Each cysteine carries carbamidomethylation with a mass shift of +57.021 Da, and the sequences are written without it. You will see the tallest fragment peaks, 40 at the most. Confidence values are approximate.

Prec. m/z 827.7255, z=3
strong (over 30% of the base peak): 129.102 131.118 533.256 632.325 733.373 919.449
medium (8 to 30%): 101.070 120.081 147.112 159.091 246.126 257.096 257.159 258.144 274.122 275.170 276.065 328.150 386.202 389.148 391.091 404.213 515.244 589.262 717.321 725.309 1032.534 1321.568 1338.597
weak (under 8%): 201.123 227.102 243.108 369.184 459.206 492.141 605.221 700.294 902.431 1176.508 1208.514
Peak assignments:
mz,ion
147.112,y1+
275.170,y2+
404.213,y3+
533.256,y4+
632.325,y5+
733.373,y6+
919.449,y7+
1032.534,y8+
274.122,b2+
389.148,b3+
605.221,b5+
1321.568,b11+
129.102,y1-H2O+
257.159,y2-H2O+
258.144,y2-NH3+
386.202,y3-H2O+
515.244,y4-H2O+
902.431,y7-NH3+
246.126,a2+
201.123,int. TV
227.102,int. PE
243.108,int. NQ
276.065,int. CD
328.150,int. PET
391.091,int. CDD
459.206,int. TVEE
492.141,int. CDDT
589.262,int. PETFN
717.321,int. PETFNQ
101.070,imm Q
120.081,imm F
159.091,imm W
Candidates, best first:
  LCDDTKPETFNQLWTVEEQK (0.99)
Chemical formula: C108H165N27O38S; Theoretical neutral mass: 2480.1530 Da; Error: +0.7 ppm; Measured neutral mass: 2480.155 Da; Residues whose order the peaks leave open: L1-C2, D4-T5, K6-N11

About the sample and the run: Digest: trypsin. Acquisition was done on Orbitrap Fusion Lumos.